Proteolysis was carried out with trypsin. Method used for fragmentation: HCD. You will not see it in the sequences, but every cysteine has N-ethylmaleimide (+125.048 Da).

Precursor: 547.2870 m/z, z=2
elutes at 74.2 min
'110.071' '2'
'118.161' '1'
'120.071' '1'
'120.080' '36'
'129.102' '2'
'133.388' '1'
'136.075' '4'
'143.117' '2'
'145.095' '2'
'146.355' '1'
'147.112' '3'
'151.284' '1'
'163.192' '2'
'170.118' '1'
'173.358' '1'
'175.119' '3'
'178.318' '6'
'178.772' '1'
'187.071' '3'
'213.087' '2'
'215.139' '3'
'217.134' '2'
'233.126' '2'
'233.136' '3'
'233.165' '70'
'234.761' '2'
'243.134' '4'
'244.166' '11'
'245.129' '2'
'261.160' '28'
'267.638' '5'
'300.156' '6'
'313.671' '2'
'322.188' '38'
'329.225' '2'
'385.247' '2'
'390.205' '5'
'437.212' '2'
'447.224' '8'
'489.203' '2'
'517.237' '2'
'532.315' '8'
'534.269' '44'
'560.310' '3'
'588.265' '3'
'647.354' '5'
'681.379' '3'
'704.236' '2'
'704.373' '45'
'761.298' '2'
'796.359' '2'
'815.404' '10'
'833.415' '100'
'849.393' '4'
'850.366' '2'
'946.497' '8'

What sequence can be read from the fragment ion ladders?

Converting the precursor at m/z 547.2870 (2+) to neutral mass gives 1092.559 Da.

y-ion ladder, read starting at the C-terminus, from H2O plus a proton (19.018):
y1 175.119: +156.101 = R
y2 322.188: +147.069 = F
y3 437.212: +115.024 = D
y4 534.269: +97.057 = P
y5 647.354: +113.085 = L/I
y6 704.373: +57.019 = G
y7 833.415: +129.042 = E
y8 946.497: +113.082 = L/I
From the end of the y ladder to the whole peptide (MH+): 147.07 = F

With a proton (1.007) as the starting point, the b ladder from the N-terminus reads:
b2 261.160: +260.153 = a gap consistent with F + L/I
b3 390.205: +129.045 = E
b4 447.224: +57.019 = G
b5 560.310: +113.086 = L/I

The matching sequence is FLEGLPDFR, which has a calculated mass of 1092.560 Da. The steps do not tell L from I, so the letters chosen there are not shown by the ladders.

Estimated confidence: 99%
Identified fragments: 175.119 -> y1 | 322.188 -> y2 | 437.212 -> y3 | 534.269 -> y4 | 267.638 -> y4^2+ | 647.354 -> y5 | 704.373 -> y6 | 833.415 -> y7 | 946.497 -> y8 | 261.160 -> b2 | 390.205 -> b3 | 447.224 -> b4 | 560.310 -> b5 | 517.237 -> y4-NH3 | 815.404 -> y7-H2O | 233.165 -> a2 | 532.315 -> a5 | 187.071 -> internal EG | 213.087 -> internal PD | 215.139 -> internal LE-CO | 243.134 -> internal LE | 300.156 -> internal LEG | 120.080 -> Imm-F